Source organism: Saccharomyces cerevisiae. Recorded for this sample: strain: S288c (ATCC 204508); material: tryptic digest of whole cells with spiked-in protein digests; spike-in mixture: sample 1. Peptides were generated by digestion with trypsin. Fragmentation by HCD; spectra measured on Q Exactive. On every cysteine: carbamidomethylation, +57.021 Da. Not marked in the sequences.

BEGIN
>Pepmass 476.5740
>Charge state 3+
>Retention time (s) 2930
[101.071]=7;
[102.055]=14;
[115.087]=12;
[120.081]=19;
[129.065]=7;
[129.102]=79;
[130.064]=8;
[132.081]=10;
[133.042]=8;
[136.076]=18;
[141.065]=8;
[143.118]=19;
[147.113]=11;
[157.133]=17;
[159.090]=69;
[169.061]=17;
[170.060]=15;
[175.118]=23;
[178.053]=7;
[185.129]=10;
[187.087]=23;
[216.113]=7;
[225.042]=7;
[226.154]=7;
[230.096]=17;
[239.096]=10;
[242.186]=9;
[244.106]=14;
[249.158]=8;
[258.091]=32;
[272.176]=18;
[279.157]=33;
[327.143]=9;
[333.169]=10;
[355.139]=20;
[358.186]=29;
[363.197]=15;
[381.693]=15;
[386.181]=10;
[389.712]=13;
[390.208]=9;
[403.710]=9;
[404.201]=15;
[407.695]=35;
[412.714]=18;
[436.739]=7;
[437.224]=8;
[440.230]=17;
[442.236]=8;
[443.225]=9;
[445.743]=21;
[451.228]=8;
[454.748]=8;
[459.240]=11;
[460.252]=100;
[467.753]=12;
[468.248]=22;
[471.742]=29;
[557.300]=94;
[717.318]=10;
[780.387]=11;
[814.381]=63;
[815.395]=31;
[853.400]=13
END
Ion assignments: 175.118 -> y1, 363.197 -> y3, 460.252 -> y4, 557.300 -> y5, 279.157 -> y5++, 814.381 -> y7, 407.695 -> y7++, 471.742 -> y8++, 442.236 -> y4-H2O, 443.225 -> y4-NH3, 169.061 -> b2-H2O, 355.139 -> b3-H2O, 853.400 -> b7-H2O, 102.055 -> a1, 216.113 -> internal-GW-CO, 226.154 -> internal-KP, 230.096 -> internal-PC-CO, 242.186 -> internal-IK, 244.106 -> internal-GW, 258.091 -> internal-PC, 386.181 -> internal-KPC, 133.042 -> imm. C(cam), 159.090 -> imm. W
Peptide call: EGWIKPCPPSTR, very high
Modifications: only the fixed ones; Molecular formula: C63H98N18O18S; Calculated mass: 1426.7027 Da; Share of listed intensity explained: 52%; From protein: Glutamate synthase [NADH] (GLT1, Q12680); Location: 1769-1780; Protein's organism: Saccharomyces cerevisiae; Measured neutral mass: 1426.700 Da